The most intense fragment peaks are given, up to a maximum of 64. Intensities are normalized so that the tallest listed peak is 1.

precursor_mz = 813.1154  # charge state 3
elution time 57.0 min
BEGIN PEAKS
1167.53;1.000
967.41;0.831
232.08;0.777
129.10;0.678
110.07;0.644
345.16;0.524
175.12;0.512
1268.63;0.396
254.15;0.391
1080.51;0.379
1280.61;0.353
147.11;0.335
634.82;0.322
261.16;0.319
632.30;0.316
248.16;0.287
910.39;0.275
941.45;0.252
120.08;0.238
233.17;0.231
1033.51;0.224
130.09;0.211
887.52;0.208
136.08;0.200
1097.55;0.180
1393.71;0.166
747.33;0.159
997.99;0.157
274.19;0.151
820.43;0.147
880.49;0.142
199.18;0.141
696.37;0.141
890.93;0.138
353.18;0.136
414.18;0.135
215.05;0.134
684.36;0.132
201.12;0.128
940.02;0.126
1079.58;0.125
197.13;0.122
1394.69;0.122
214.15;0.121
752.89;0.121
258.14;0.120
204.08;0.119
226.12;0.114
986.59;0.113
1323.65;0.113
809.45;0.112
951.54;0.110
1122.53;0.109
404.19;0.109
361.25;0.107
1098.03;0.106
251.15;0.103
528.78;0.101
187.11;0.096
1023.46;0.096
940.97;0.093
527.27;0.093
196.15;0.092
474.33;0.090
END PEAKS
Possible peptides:
1) SGLTSLHLAAQEDKVNVAEILTK 99%
Modified residues: none
Bonds covered: 14 of 22
Protein match: Ankyrin 2 (ANK2, A0A5F9CNS6)
Location: 703-725
Taxon: Oryctolagus cuniculus
Precursor neutral mass: 2436.324 Da
Fragment assignments:
BEGIN PEAKS
1167.53;1.000 [unknown]
967.41;0.831 [unknown]
232.08;0.777 [unknown]
129.10;0.678 [y1-H2O]
110.07;0.644 [immonium H]
345.16;0.524 [unknown]
175.12;0.512 [unknown]
1268.63;0.396 [unknown]
254.15;0.391 [unknown]
1080.51;0.379 [unknown]
1280.61;0.353 [unknown]
147.11;0.335 [y1]
634.82;0.322 [unknown]
261.16;0.319 [unknown]
632.30;0.316 [unknown]
248.16;0.287 [y2]
910.39;0.275 [unknown]
941.45;0.252 [unknown]
120.08;0.238 [unknown]
233.17;0.231 [unknown]
1033.51;0.224 [unknown]
130.09;0.211 [y1-NH3]
887.52;0.208 [y8]
136.08;0.200 [unknown]
1097.55;0.180 [unknown]
1393.71;0.166 [unknown]
747.33;0.159 [unknown]
997.99;0.157 [unknown]
274.19;0.151 [unknown]
820.43;0.147 [unknown]
880.49;0.142 [b9]
199.18;0.141 [unknown]
696.37;0.141 [b7]
890.93;0.138 [unknown]
353.18;0.136 [unknown]
414.18;0.135 [unknown]
215.05;0.134 [unknown]
684.36;0.132 [unknown]
201.12;0.128 [unknown]
940.02;0.126 [y17++]
1079.58;0.125 [b11]
197.13;0.122 [unknown]
1394.69;0.122 [unknown]
214.15;0.121 [unknown]
752.89;0.121 [unknown]
258.14;0.120 [b3]
204.08;0.119 [unknown]
226.12;0.114 [unknown]
986.59;0.113 [y9]
1323.65;0.113 [b13]
809.45;0.112 [b8]
951.54;0.110 [b10]
1122.53;0.109 [unknown]
404.19;0.109 [unknown]
361.25;0.107 [y3]
1098.03;0.106 [unknown]
251.15;0.103 [unknown]
528.78;0.101 [unknown]
187.11;0.096 [unknown]
1023.46;0.096 [unknown]
940.97;0.093 [unknown]
527.27;0.093 [unknown]
196.15;0.092 [unknown]
474.33;0.090 [y4]
END PEAKS

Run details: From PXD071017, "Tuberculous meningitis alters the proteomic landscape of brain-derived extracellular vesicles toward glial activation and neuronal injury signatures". Origin (species): Oryctolagus cuniculus. Experimental condition: material: brain-derived extracellular vesicles. The digest was prepared with trypsin. What were the spectra measured on? Orbitrap Exploris 240.